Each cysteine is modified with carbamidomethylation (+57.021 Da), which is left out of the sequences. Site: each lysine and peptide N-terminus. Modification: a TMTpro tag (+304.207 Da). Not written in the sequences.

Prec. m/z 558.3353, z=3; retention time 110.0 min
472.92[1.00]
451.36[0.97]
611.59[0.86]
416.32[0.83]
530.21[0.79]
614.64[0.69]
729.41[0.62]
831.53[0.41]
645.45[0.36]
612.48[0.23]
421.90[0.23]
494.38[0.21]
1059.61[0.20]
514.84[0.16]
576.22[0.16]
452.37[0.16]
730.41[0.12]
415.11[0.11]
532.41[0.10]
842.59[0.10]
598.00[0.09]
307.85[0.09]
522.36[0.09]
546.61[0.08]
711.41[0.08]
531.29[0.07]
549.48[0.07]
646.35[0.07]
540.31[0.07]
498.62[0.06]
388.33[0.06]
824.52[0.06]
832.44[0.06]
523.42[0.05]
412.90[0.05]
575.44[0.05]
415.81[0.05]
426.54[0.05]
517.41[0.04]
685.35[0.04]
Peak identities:
- y1, 451.36
- y2^2+, 307.85
- y3, 729.41
- y4, 842.59
- y4^2+, 421.90
- y5^2+, 514.84
- b2, 532.41
- b3, 645.45
- b4, 831.53
- b4^2+, 416.32
- b5^2+, 472.92
- b6, 1059.61
- b6^2+, 530.21
- b7^2+, 611.59
- y3-H2O, 711.41
- y4-H2O, 824.52
- y4-H2O^2+, 412.90
- y1 isotope, 452.37
- b3 isotope, 646.35
- y3 isotope, 730.41
- b4 isotope, 832.44
Rank 1: NILWLDYK
Confidence: 99%
Mods: only the fixed ones; Elemental formula: C68[13C]14H127N13[15N]4O19; Monoisotopic mass: 1671.9845 Da; Error: -0.3 ppm; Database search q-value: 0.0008; Protein: Pyruvate kinase PKM (Pkm, P52480); Peptide ends: one end was not made by the enzyme; Stretches of unproven order: N1-I2

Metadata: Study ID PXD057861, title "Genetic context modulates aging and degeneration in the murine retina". The sample originates from Mus musculus. Experimental condition: material: retina; mixed conditions: nine mouse strains at 4, 12 and 18 months, both sexes, plus pooled carrier channel. enzyme=trypsin. The peptide ions were fragmented by CID; the mass spectrometer was Orbitrap Eclipse. Expect fragment mass errors of up to 0.5 m/z.